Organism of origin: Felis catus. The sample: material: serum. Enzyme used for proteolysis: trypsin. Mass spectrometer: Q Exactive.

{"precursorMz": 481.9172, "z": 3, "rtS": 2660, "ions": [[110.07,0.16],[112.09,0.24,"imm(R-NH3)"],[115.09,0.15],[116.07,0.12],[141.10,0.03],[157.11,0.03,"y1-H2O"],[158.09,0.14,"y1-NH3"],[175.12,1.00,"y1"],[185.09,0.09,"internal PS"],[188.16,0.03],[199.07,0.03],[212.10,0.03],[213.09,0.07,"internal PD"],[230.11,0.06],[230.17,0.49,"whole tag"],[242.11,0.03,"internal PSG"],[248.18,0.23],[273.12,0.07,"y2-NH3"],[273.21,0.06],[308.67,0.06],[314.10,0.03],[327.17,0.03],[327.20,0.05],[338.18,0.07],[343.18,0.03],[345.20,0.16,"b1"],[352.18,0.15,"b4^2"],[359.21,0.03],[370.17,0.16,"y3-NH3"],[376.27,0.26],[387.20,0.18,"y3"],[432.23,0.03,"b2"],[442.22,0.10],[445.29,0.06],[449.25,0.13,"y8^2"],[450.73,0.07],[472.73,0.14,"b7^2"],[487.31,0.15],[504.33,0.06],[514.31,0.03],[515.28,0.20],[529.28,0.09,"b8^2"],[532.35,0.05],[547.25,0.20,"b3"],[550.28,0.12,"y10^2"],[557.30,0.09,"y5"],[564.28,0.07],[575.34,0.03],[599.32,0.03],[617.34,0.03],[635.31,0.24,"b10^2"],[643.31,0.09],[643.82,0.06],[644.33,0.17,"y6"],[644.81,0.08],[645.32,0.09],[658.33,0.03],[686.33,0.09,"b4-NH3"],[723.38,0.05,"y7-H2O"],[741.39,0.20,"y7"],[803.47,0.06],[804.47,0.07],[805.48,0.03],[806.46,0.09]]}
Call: (tmt)-DSDRPSGIPDR
P(correct): 75%
Neutral mass: 1442.730 Da